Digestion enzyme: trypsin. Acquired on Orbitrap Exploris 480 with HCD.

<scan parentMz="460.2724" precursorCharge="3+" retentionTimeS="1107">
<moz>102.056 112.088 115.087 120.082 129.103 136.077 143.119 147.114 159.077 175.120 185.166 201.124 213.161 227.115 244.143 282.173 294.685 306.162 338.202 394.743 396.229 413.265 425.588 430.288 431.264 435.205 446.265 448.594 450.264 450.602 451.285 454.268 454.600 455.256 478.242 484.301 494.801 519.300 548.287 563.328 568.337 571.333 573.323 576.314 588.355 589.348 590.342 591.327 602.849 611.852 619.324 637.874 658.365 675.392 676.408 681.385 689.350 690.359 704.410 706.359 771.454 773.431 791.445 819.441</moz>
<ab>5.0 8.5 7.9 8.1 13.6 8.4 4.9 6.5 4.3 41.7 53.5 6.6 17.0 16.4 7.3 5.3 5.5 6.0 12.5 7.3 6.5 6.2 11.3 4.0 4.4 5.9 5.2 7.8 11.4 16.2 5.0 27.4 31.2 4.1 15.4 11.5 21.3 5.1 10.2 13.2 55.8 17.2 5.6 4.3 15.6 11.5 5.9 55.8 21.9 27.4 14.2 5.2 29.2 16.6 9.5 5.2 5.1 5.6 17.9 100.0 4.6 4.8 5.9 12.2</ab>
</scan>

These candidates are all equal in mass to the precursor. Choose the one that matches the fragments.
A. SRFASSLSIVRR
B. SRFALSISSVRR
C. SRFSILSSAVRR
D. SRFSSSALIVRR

Option: C; peptide: SRFSILSSAVRR. Tally of matched b and y ions: 6 for A, 6 for B, 17 for C and 8 for D.

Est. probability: 0.99
What each peak is: 175.12 is y1+; 430.29 is y3+; 588.36 is y5+; 294.69 is y5++; 675.39 is y6+; 338.20 is y6++; 394.74 is y7++; 451.29 is y8++; 494.80 is y9++; 568.34 is y10++; 244.14 is b2+; 478.24 is b4+; 591.33 is b5+; 704.41 is b6+; 791.45 is b7+; 396.23 is b7++; 602.85 is b11++; 413.27 is y3-NH3+; 484.30 is y4-NH3+; 571.33 is y5-NH3+; 658.37 is y6-NH3+; 771.45 is y7-NH3+; 637.87 is y11-NH3++; 227.12 is b2-NH3+; 573.32 is b5-H2O+; 773.43 is b7-H2O+; 563.33 is a5+; 454.27 is p-H2O+++; 454.60 is p-NH3+++; 159.08 is int(SA); 201.12 is int(SI); 112.09 is immonium R-NH3; 120.08 is immonium F